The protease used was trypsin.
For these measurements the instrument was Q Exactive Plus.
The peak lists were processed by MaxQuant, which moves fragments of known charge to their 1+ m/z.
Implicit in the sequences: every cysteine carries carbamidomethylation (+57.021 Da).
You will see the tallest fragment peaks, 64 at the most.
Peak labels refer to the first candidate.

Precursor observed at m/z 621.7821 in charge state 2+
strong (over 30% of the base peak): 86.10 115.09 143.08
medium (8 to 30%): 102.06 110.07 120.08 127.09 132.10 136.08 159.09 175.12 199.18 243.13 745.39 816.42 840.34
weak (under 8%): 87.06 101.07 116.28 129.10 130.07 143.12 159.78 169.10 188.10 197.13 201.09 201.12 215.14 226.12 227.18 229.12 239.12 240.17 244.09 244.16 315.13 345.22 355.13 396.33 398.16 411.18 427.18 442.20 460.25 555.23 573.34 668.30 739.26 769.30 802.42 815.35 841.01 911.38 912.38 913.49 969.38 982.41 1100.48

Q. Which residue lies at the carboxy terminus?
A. Leucine or isoleucine, symbol L/I.

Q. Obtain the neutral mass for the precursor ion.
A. The value is 1241.550 Da, the product of (m/z − 1.00728) and 2.

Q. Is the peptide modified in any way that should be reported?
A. None.

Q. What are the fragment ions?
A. y1 +L = 132.10 | y6 = 815.35 | y9 +GDL = 1100.48 | b2 +AA = 143.08 | b4 +GD = 315.13 | b8 = 911.38 | b9 +A = 982.41 | y2-H2O = 243.13 | a2 = 115.09 | internal AE = 201.09 | internal DL-CO = 201.12 | internal DL = 229.12 | internal AGD = 244.09 | internal LCH = 411.18 | imm L/I = 86.10 | imm E = 102.06 | imm H = 110.07 | imm W = 159.09

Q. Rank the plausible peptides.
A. AAGDLCHWAEL
Posterior probability: 99%
Close rivals: none

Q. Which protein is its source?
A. Monofunctional chorismate mutase (aroQ, Q9HU05), residues 175 to 185.

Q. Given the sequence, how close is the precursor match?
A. The deviation from the calculated m/z of 621.7822 is -0.2 ppm.

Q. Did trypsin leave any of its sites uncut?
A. Zero missed sites.

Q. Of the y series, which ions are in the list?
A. y1, y6 and y9.